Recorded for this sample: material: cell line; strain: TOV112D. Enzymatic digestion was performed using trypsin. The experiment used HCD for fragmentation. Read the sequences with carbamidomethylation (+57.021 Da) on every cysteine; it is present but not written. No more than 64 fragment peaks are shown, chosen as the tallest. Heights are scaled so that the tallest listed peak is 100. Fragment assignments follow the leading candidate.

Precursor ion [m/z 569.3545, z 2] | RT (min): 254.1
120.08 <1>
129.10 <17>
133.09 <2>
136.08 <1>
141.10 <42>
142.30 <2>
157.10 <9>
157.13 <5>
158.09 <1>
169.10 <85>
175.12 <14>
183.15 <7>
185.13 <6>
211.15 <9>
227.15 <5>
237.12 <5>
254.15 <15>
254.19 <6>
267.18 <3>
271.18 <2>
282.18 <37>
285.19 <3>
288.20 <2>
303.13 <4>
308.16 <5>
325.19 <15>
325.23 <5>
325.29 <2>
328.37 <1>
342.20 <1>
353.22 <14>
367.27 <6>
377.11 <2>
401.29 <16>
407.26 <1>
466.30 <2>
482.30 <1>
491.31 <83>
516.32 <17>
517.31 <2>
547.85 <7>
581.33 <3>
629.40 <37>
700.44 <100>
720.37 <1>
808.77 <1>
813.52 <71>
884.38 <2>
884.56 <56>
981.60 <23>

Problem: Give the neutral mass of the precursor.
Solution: By the relation M = (m/z − 1.00728) × 2, M is 1136.694 Da.

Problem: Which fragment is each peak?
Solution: {"175.12": "y1 +R", "288.20": "y2 +L", "401.29": "y3 +L", "516.32": "y4 +D", "629.40": "y5 +L", "700.44": "y6 +A", "813.52": "y7 +I", "407.26": "y7(2+)", "884.56": "y8 +A", "981.60": "y9 +P", "491.31": "y9(2+)", "157.10": "b1 +(carb)-L", "254.15": "b2 +P", "325.19": "b3 +A", "158.09": "y1-NH3", "271.18": "y2-NH3", "482.30": "y9-H2O(2+)", "129.10": "a1", "141.10": "internal PA-CO", "157.13": "internal AI-CO", "169.10": "internal PA", "185.13": "internal AI", "282.18": "internal PAI", "342.20": "internal LDL", "353.22": "internal PAIA", "466.30": "internal PAIAL", "581.33": "internal PAIALD"}

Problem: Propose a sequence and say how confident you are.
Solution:
#1 (carb)-LPAIALDLLR | very strong